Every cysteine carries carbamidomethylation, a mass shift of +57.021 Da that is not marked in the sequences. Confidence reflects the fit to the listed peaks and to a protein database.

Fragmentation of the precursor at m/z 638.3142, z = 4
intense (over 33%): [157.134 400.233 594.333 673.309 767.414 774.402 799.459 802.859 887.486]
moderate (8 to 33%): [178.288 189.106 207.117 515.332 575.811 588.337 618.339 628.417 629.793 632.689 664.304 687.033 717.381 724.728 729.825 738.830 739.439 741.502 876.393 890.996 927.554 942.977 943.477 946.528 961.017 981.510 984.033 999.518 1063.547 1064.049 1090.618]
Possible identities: {"KCSMIEHIMQSMQFPAELIEK": "90%"}
Modified residues: only the fixed ones
Molecular formula: C110H180N28O33S4
Precursor mass error: +5.0 ppm
Matched intensity: 32%
Bonds covered: 5 of 20
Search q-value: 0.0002
Protein match: Negative modulator of initiation of replication (seqA, P0AFY8)
Neutral mass: 2549.228 Da
Order taken from the database: K1-Q10, P15-K21
Assigned peaks: 799.459 (y7) | 802.859 (b13(2+)) | 400.233 (y7(2+)) | 673.309 (b11(2+)) | 738.830 (b12(2+)) | 664.304 (b11-H2O(2+)) | 876.393 (b14(2+)) | 946.528 (y8) | 629.793 (b10(2+)) | 729.825 (b12-H2O(2+))

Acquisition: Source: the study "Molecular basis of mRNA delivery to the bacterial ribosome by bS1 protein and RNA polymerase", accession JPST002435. The sample comes from Escherichia coli. Protease for the digest: trypsin. Mass spectrometer Orbitrap Fusion Lumos, fragmentation HCD.